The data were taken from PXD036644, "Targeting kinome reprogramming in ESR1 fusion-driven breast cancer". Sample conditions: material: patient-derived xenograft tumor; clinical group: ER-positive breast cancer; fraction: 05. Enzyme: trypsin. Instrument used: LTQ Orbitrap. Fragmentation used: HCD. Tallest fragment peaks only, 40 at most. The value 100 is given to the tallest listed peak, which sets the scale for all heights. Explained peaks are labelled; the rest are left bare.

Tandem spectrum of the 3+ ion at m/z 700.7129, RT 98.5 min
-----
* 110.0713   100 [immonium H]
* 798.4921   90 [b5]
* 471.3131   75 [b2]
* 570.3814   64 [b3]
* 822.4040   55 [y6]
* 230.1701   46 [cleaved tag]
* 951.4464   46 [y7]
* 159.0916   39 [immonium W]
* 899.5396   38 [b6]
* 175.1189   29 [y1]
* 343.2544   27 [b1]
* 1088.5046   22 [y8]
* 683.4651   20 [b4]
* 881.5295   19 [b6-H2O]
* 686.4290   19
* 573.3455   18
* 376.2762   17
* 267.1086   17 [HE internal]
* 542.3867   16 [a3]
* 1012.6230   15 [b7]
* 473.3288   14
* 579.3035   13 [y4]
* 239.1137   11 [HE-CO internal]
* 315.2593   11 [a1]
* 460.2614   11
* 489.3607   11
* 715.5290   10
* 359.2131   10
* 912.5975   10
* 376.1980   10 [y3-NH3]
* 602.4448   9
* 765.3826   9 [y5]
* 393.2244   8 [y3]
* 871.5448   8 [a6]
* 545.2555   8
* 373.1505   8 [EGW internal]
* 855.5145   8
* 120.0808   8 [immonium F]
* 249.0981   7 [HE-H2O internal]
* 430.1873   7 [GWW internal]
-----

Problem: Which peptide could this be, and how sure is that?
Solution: (tmt)-LQVLDTLHEGWWFAR (0.99)

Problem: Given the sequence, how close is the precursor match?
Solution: Calculated m/z: 700.7125; error: +0.6 ppm.